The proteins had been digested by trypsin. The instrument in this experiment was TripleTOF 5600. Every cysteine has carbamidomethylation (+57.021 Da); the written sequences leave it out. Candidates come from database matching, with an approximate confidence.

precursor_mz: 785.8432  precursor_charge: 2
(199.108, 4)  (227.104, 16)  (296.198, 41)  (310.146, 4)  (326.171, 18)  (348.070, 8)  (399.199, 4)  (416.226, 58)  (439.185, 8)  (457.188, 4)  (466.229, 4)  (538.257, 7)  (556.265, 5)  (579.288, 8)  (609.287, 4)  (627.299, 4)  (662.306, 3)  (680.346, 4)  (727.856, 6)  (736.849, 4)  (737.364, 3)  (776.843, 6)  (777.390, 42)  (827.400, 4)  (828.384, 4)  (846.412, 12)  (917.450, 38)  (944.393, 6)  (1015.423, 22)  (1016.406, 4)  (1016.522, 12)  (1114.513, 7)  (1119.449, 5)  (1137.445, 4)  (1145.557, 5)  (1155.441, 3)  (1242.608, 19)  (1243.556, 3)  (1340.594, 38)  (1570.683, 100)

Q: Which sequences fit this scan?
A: ETPEVAS(ph)PTYPSGR
Confidence: 99%

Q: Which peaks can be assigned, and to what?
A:
| m/z | ion |
|---|---|
| 199.108 | int TP |
| 227.104 | int PE |
| 310.146 | b3-H2O |
| 326.171 | int PEV |
| 399.199 | y4-NH3 |
| 416.226 | y4 |
| 439.185 | b4-H2O |
| 457.188 | b4 |
| 538.257 | b5-H2O |
| 556.265 | b5 |
| 579.288 | y5 |
| 609.287 | b6-H2O |
| 627.299 | b6 |
| 680.346 | y6 |
| 736.849 | parent-H3PO4²⁺ |
| 776.843 | parent-H2O²⁺ |
| 777.390 | y7 |
| 846.412 | y8-H3PO4 |
| 917.450 | y9-H3PO4 |
| 944.393 | y8 |
| 1015.423 | y9 |
| 1016.522 | y10-H3PO4 |
| 1114.513 | y10 |
| 1137.445 | b10-H2O |
| 1145.557 | y11-H3PO4 |
| 1155.441 | b10 |
| 1242.608 | y12-H3PO4 |
| 1243.556 | y11 |
| 1340.594 | y12 |
| 1570.683 | parent |

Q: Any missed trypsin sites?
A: No missed sites.

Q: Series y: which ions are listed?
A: y4, y5, y6, y7, y8, y9, y10, y11 and y12.

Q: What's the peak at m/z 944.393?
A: The ion observed at m/z 944.393 is y8. It represents the last 8 residues (SPTYPSGR), charge 1+.